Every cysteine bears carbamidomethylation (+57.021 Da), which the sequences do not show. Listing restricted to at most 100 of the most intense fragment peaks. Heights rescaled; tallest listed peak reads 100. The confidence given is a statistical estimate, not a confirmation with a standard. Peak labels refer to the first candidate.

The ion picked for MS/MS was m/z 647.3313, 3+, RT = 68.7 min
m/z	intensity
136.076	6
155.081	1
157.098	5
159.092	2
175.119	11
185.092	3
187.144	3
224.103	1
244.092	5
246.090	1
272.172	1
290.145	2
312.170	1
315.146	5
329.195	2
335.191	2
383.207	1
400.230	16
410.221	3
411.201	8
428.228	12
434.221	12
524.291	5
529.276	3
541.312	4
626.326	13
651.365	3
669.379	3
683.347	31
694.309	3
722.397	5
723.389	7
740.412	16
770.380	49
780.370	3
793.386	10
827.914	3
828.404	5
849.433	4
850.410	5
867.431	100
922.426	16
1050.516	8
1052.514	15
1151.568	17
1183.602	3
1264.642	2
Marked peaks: y1 +R at 175.119, y2 +D at 290.145, y5 +QFE at 694.309, y6 +V at 793.386, y7 +E at 922.426, y8 +K at 1050.516, y9 +T at 1151.568, y10 +L at 1264.642, y14^2+ at 827.914, b2-H2O at 155.081
Candidate: ATIGADFLTKEVQFEDR - 0.99
PTMs: none
Molecular formula: C86H134N22O29
Calculated mass: 1938.9687 Da
Mass error: +1.7 ppm
Share of listed intensity explained: 17%
Cleavages seen: 9 of 16
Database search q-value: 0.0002
Neutral mass: 1938.972 Da

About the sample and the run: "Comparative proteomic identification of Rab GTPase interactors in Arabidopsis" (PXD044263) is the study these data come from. The biological material was derived from Arabidopsis thaliana. Conditions of this sample: strain: Col-0; material: roots; treatment: naphthyl acetic acid; dose: 5 µM; time: 3 days after treatment (17 days growth); medium: 0.3x Murashige and Skoog, 1% sucrose, liquid; extract: anti-GFP co-immunoprecipitation of crosslinked microsomes. Proteins were cut into peptides with trypsin. The data come from Q Exactive.